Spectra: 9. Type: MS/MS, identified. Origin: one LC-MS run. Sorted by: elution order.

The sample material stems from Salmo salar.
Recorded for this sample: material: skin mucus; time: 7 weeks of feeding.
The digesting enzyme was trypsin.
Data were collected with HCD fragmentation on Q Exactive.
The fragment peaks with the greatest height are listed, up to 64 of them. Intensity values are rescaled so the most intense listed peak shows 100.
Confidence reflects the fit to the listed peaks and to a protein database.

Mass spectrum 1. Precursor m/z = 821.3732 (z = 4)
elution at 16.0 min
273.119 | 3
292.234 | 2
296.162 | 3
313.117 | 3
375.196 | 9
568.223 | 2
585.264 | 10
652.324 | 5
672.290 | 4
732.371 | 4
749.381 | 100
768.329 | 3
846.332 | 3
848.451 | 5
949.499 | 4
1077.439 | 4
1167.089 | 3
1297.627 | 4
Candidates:
  SSSSHVSSSSSGQSSGVSSSSVSSSSTVPSSTTTR as its M+3 isotope (90%)
Elemental formula: C125H211N41O62
Backbone bonds with an ion: 9 of 34
Taxon: Salmo salar
Neutral mass: 3281.464 Da (M+3 peak)
What each peak is: 273.12 [int(SGQ)]; 375.20 [y(7)++]; 585.26 [b(6)]; 652.32 [y(6)]; 672.29 [b(7)]; 749.38 [y(7)]; 768.33 [b(17)++]; 848.45 [y(8)]; 949.50 [y(9)]; 1077.44 [b(12)]; 1297.63 [y(13)]

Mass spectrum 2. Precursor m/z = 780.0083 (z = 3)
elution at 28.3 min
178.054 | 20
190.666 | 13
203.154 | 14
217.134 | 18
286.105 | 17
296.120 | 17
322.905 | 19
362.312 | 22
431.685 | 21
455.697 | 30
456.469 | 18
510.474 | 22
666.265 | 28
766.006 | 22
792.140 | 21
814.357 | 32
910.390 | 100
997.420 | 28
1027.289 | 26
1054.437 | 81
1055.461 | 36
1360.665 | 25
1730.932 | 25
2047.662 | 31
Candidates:
  YFSKGC[Carbamidomethyl]APGSEVGSPFC[Carbamidomethyl]AQC[Carbamidomethyl]K as its M+1 isotope (90%)
Elemental formula: C100H149N27O32S3
Backbone bonds with an ion: 6 of 20
Neutral mass: 2337.003 Da (M+1 peak)
What each peak is: 455.70 [y(7)++]; 666.27 [y(5)]; 814.36 [b(7)]; 910.39 [y(7)]; 997.42 [y(8)]; 1054.44 [y(9)]; 1055.46 [b(10)]

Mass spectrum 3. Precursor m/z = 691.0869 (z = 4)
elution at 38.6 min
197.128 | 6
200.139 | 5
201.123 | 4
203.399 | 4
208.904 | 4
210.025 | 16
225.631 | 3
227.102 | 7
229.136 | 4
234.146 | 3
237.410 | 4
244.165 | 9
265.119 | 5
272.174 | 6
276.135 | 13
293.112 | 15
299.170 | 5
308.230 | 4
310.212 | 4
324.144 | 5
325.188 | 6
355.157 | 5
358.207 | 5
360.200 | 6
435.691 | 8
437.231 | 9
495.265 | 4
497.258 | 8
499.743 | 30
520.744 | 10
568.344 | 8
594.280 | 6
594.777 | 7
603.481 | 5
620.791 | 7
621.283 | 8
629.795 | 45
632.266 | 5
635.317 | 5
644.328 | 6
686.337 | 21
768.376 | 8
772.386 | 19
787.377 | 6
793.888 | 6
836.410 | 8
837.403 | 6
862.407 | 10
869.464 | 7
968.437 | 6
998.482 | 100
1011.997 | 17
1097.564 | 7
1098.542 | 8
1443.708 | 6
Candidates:
  KAGEDMHTIGFAIYEVPEQFHGQR as its M+1 isotope (99%)
Elemental formula: C123H182N34O37S
Backbone bonds with an ion: 13 of 23
Taxon: Salmo salar
Neutral mass: 2760.318 Da (M+1 peak)
What each peak is: 197.13 [int(VP)]; 200.14 [b(2)]; 227.10 [int(PE)]; 265.12 [int(YE-CO)]; 276.14 [int(QF)]; 293.11 [int(YE)]; 360.20 [y(3)]; 435.69 [b(8)++]; 497.26 [y(4)]; 499.74 [y(8)++]; 520.74 [b(10)++]; 594.28 [b(11)++]; 594.78 [b(11)++ M+1]; 620.79 [b(12)-H2O++]; 621.28 [b(12)-NH3++]; 629.80 [b(12)++]; 632.27 [b(6)]; 644.33 [y(5)]; 686.34 [b(13)++]; 772.39 [y(6)]; 998.48 [y(8)]; 1097.56 [y(9)]

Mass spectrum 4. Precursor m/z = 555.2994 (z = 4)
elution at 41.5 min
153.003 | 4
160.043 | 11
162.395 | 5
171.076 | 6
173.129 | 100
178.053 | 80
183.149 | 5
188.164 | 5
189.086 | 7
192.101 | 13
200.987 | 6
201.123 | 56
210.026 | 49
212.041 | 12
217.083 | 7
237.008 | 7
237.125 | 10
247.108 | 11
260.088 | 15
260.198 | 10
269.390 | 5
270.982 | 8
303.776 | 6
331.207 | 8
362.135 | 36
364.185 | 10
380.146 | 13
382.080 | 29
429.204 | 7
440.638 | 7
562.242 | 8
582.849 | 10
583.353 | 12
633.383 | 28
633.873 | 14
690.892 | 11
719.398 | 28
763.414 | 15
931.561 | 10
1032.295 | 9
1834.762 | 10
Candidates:
  SLYTDISGDTSGDYKKLLLK as its M+1 isotope (90%)
Elemental formula: C99H161N23O34
Backbone bonds with an ion: 7 of 19
Neutral mass: 2217.168 Da (M+1 peak)
What each peak is: 173.13 [a(2)]; 201.12 [b(2)]; 260.09 [int(SGD)]; 260.20 [y(2)]; 362.14 [int(YTD-H2O)]; 364.19 [b(3)]; 380.15 [int(YTD)]; 562.24 [b(5)-H2O]; 582.85 [y(10)++]; 583.35 [y(10)++ M+1]; 633.38 [y(11)++]; 690.89 [y(12)++]; 719.40 [y(13)++]

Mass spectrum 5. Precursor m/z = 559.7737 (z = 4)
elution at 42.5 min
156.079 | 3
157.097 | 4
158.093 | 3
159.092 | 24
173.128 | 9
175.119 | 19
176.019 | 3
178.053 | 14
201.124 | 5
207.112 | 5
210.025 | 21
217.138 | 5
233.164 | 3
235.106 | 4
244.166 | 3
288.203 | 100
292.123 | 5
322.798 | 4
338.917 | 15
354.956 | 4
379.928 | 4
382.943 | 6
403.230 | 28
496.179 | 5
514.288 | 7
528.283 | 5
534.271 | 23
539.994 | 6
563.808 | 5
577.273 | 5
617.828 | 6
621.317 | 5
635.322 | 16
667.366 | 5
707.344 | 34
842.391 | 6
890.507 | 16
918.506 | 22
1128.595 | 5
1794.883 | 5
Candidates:
  FSVIRDSLHADGDWTMDIR as its M+2 isotope (99%)
Elemental formula: C97H148N28O31S
Backbone bonds with an ion: 11 of 18
Neutral mass: 2235.066 Da (M+2 peak)
What each peak is: 158.09 [y(1)-NH3]; 159.09 [imm W]; 173.13 [int(SL-CO)]; 175.12 [y(1)]; 201.12 [int(SL)]; 207.11 [a(2)]; 235.11 [b(2)]; 288.20 [y(2)]; 403.23 [y(3)]; 528.28 [b(9)++]; 534.27 [y(4)]; 563.81 [b(10)++]; 621.32 [b(11)++]; 635.32 [y(5)]; 707.34 [b(13)++]; 842.39 [b(15)-NH3++]; 890.51 [a(8)]; 918.51 [b(8)]

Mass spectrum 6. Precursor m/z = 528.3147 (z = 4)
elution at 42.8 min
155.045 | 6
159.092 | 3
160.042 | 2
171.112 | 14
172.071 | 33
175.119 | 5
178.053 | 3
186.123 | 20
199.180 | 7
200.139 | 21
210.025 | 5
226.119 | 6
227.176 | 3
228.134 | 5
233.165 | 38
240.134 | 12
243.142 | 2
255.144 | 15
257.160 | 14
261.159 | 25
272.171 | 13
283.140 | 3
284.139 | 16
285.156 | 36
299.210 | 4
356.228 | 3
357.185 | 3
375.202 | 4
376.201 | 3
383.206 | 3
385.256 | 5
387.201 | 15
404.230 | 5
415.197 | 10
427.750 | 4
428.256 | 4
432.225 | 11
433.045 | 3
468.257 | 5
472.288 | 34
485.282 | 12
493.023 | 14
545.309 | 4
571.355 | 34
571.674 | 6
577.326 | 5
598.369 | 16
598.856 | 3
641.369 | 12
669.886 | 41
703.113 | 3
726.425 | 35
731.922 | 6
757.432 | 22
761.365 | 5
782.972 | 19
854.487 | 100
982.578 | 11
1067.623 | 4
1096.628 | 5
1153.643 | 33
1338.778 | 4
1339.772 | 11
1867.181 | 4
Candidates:
  LGNIFIIGKGNKPWVSLPR as its M+1 isotope (98%)
Elemental formula: C100H161N27O23
Backbone bonds with an ion: 16 of 18
Neutral mass: 2109.230 Da (M+1 peak)
What each peak is: 159.09 [imm W]; 171.11 [b(2)]; 172.07 [int(GN)]; 175.12 [y(1)]; 186.12 [int(GK)]; 199.18 [int(II-CO)]; 227.18 [int(II)]; 228.13 [y(4)-NH3++]; 233.17 [int(IF-CO)]; 255.14 [y(2)-NH3]; 257.16 [a(3)]; 261.16 [int(IF)]; 272.17 [y(2)]; 284.14 [int(PW)]; 285.16 [b(3)]; 299.21 [int(IGK)]; 356.23 [int(IGKG)]; 357.19 [int(GKGN)]; 375.20 [int(NIF)]; 383.21 [int(PWV)]; 385.26 [y(3)]; 427.75 [y(7)++]; 432.23 [int(GNIF)]; 472.29 [y(4)]; 545.31 [b(5)]; 571.36 [y(5)]; 577.33 [y(10)++]; 641.37 [y(11)++]; 669.89 [y(12)++]; 726.43 [y(13)++]; 757.43 [y(6)]; 782.97 [y(14)++]; 854.49 [y(7)]; 982.58 [y(8)]; 1096.63 [y(9)]; 1153.64 [y(10)]; 1338.78 [y(12)]; 1339.77 [y(12) M+1]

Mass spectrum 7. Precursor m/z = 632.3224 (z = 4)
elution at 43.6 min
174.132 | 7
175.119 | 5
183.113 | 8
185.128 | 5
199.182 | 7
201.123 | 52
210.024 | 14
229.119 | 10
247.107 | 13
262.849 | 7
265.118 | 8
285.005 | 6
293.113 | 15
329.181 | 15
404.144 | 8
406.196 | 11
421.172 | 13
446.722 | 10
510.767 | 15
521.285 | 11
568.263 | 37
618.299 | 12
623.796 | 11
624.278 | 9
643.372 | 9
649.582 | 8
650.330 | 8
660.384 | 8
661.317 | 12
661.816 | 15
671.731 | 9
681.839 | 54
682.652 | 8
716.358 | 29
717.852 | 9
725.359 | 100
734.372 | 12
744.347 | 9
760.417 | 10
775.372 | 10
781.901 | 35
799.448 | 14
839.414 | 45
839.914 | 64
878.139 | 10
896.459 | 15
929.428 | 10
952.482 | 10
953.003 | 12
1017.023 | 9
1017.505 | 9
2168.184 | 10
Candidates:
  SIQYELIDISVGGEVRDEMRSK as its M+2 isotope (99%)
Elemental formula: C107H178N30O38S
Backbone bonds with an ion: 11 of 21
Taxon: Salmo salar
Neutral mass: 2525.260 Da (M+2 peak)
What each peak is: 183.11 [b(2)-H2O]; 201.12 [b(2)]; 229.12 [int(ID)]; 265.12 [int(YE-CO)]; 293.11 [int(YE)]; 329.18 [b(3)]; 406.20 [int(YEL)]; 421.17 [int(QYE)]; 510.77 [y(8)++]; 521.29 [y(4)]; 623.80 [y(11)-NH3++]; 650.33 [y(5)]; 681.84 [y(12)++]; 716.36 [b(6)-H2O]; 725.36 [y(13)++]; 734.37 [b(6)]; 781.90 [y(14)++]; 839.41 [y(15)++]; 839.91 [y(15)++ M+1]; 1017.02 [y(18)++]

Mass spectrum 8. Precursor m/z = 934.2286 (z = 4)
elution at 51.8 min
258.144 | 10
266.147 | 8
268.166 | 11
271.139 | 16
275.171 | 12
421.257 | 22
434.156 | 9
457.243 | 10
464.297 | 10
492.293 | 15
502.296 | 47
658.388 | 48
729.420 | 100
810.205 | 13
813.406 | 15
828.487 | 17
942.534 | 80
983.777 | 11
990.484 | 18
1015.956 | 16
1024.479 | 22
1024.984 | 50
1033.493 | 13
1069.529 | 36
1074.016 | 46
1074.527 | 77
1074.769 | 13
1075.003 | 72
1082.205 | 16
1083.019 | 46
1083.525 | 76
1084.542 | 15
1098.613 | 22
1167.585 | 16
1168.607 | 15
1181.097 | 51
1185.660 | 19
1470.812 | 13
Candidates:
  LGIHASSFNGWVLGEHGDTSVPVWSGVNVAGVNLQK as its M+2 isotope (90%)
Elemental formula: C168H255N47O50
Backbone bonds with an ion: 14 of 35
Taxon: Salmo salar
Neutral mass: 3732.885 Da (M+2 peak)
What each peak is: 258.14 [y(2)-NH3]; 271.14 [int(GVN)]; 275.17 [y(2)]; 421.26 [b(4)]; 464.30 [a(5)]; 492.29 [b(5)]; 502.30 [y(4)]; 658.39 [y(6)]; 729.42 [y(7)]; 828.49 [y(8)]; 942.53 [y(9)]; 1024.48 [b(20)-H2O++]; 1024.98 [b(20)-NH3++]; 1033.49 [b(20)++]; 1074.02 [b(21)-H2O++]; 1074.53 [b(21)-NH3++]; 1083.02 [b(21)++]; 1083.53 [b(21)++ M+1]; 1098.61 [y(11)]; 1181.10 [b(23)++]; 1185.66 [y(12)]; 1470.81 [y(14)]

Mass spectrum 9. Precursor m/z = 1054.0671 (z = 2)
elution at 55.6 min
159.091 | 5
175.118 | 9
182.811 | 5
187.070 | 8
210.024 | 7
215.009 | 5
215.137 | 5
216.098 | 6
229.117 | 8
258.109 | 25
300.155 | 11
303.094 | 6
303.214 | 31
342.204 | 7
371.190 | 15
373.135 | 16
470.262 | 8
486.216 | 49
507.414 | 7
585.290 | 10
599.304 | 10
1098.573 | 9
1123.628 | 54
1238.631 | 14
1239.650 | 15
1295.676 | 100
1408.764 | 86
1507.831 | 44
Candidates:
  LDAGEIVIGDGGFVFALEKR as its M+1 isotope (99%)
Elemental formula: C96H152N24O29
Backbone bonds with an ion: 9 of 19
Taxon: Salmo salar
Neutral mass: 2106.120 Da (M+1 peak)
What each peak is: 175.12 [y(1)]; 187.07 [int(DA)]; 229.12 [b(2)]; 258.11 [int(AGE)]; 300.16 [b(3)]; 303.21 [y(2)]; 342.20 [int(EIV)]; 371.19 [int(AGEI)]; 373.14 [int(DAGE)]; 486.22 [b(5)]; 599.30 [b(6)]; 1123.63 [y(10)]; 1295.68 [y(12)]; 1408.76 [y(13)]; 1507.83 [y(14)]